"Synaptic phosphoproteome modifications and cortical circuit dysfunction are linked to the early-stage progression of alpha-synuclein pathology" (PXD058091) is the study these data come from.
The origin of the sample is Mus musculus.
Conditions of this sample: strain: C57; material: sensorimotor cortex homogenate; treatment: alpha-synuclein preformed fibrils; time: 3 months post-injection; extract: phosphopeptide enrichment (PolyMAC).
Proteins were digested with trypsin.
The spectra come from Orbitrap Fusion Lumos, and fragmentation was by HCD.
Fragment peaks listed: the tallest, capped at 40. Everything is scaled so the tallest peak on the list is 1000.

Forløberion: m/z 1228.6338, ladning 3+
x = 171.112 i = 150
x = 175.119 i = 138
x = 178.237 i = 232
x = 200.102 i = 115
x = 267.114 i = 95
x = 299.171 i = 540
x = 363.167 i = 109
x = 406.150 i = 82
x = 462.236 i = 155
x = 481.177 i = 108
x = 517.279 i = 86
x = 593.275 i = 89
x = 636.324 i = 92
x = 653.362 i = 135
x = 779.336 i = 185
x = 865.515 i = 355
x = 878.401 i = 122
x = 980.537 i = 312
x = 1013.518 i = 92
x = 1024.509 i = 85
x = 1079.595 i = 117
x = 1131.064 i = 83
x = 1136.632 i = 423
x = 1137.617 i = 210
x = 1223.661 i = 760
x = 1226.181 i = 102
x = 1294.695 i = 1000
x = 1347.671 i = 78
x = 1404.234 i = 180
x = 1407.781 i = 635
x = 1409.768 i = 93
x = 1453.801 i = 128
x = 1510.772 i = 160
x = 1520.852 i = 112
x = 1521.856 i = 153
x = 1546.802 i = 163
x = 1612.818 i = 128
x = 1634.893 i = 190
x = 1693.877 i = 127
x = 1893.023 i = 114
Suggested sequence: VAQYMADVLEDSKDKVQENLLASGVDLVTYITR (firm, 99%)
Monoisotopic mass: 3682.8764 Da
Intensity explained: 75%
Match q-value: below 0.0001
Source protein: V-type proton ATPase subunit C 1 (Atp6v1c1, Q9Z1G3)
Observed mass: 3682.880 Da
Ions assigned:
175.119 → y1 +R
653.362 → y5
865.515 → y7 +LV
980.537 → y8 +D
1079.595 → y9 +V
1136.632 → y10 +G
1223.661 → y11 +S
1294.695 → y12 +A
1407.781 → y13 +L
1520.852 → y14 +L
1634.893 → y15 +N
1510.772 → y27^2
171.112 → b2 +VA
299.171 → b3 +Q
462.236 → b4 +Y
593.275 → b5 +M
779.336 → b7 +AD
878.401 → b8 +V
636.324 → y5-NH3
200.102 → internal-AQ
363.167 → internal-AQY
481.177 → internal-YMAD
1521.856 → y14 M+1